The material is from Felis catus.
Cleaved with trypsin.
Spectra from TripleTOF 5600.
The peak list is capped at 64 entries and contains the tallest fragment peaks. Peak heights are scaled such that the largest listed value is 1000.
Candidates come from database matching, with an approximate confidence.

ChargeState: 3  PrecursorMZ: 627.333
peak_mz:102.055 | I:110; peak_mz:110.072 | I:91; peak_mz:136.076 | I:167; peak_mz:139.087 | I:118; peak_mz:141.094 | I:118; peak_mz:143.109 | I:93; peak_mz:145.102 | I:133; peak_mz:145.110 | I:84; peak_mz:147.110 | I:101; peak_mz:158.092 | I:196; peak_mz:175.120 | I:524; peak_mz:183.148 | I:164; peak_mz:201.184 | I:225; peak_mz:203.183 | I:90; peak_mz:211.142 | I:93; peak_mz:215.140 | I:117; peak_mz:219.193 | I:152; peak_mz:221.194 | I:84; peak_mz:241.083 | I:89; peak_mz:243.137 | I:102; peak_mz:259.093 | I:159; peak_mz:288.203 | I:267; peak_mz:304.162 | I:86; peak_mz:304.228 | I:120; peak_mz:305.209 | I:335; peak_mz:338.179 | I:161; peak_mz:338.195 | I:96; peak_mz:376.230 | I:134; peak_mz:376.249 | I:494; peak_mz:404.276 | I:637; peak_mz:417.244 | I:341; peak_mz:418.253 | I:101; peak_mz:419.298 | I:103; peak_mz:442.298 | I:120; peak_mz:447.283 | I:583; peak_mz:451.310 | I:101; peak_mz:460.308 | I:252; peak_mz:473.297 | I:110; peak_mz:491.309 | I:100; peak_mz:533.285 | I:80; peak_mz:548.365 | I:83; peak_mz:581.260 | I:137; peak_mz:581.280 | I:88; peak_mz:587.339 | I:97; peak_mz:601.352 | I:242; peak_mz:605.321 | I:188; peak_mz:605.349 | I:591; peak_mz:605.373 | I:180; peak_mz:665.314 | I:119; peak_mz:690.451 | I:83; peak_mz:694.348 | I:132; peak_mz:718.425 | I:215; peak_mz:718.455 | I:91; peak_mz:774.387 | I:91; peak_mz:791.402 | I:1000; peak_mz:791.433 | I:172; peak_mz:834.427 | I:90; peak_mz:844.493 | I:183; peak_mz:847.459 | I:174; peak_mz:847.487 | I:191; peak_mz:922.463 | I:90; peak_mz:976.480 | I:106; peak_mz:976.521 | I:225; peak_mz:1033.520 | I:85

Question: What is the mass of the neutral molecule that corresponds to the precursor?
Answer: In daltons, 1878.977, from (m/z − 1.00728) × 3.

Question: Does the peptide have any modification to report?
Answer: Yes, modified as follows: an iTRAQ 8-plex tag on the N-terminus.

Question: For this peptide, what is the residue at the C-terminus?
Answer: Arginine, written R.

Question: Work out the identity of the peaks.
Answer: y1 175.120 | y2 338.179 | y4 581.260 | y5 694.348 | y6 791.402 | y8 1033.520 | b1 404.276 | b2 491.309 | b3 605.349 | b4 718.425 | b5 847.487 | b6 976.521 | y1-NH3 158.092 | y6-NH3 774.387 | b2-H2O 473.297 | b3-H2O 587.339 | E immonium 102.055 | Y immonium 136.076 | tag ion 305.209

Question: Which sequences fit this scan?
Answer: {"[+304.2054]-VSNLEELPLNEYR": 0.99}

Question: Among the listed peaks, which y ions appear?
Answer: y1, y2, y4, y5, y6 and y8.

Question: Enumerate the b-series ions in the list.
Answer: b1, b2, b3, b4, b5 and b6.

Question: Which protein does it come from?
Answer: Ferroptosis suppressor protein 1 (AIFM2, A0ABI7YUM0), residues 327 to 339.